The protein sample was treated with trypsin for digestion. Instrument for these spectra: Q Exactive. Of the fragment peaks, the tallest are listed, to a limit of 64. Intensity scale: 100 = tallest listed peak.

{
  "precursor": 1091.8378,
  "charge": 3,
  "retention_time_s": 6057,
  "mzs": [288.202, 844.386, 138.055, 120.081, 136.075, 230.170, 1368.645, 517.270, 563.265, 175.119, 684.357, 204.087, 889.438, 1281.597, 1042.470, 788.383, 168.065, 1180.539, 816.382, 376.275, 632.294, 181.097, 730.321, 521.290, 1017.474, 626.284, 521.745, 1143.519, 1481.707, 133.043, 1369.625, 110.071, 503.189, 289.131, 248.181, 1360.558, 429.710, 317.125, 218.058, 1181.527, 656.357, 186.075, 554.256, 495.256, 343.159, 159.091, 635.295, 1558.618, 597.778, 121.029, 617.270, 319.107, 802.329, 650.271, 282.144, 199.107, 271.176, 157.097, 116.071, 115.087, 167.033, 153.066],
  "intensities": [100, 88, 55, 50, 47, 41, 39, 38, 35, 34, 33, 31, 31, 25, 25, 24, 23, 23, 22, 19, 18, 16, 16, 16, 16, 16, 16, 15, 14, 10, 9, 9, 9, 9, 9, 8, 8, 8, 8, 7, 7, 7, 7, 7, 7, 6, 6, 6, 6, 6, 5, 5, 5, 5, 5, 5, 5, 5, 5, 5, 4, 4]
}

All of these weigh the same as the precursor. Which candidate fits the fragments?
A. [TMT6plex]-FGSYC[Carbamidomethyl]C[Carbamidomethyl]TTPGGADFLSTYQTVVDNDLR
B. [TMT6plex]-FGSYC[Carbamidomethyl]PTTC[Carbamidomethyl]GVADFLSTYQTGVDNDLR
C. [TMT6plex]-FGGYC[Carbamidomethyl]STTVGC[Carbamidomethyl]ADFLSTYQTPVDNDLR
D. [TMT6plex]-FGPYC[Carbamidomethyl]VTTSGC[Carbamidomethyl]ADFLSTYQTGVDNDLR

Option B, [TMT6plex]-FGSYC[Carbamidomethyl]PTTC[Carbamidomethyl]GVADFLSTYQTGVDNDLR. Matched b and y ions by option: 7 for A, 15 for B, 4 for C and 10 for D.

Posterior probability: 99%
Labelled peaks: 120.081 = F immonium | 133.043 = C(cam) immonium | 136.075 = Y immonium | 157.097 = internal GV | 175.119 = y1+ | 181.097 = internal PT-H2O | 199.107 = internal PT | 218.058 = internal C[Carbamidomethyl]G | 230.170 = whole tag | 271.176 = y2-NH3+ | 288.202 = y2+ | 317.125 = internal C[Carbamidomethyl]GV | 319.107 = internal TC[Carbamidomethyl]G | 343.159 = internal NDL | 517.270 = y4+ | 521.290 = b3+ | 632.294 = y5+ | 656.357 = a4+ | 684.357 = b4+ | 788.383 = y7+ | 816.382 = a5+ | 844.386 = b5+ | 889.438 = y8+ | 1017.474 = y9+ | 1042.470 = b7+ | 1143.519 = b8+ | 1180.539 = y10+ | 1281.597 = y11+ | 1360.558 = b10+ | 1368.645 = y12+ | 1481.707 = y13+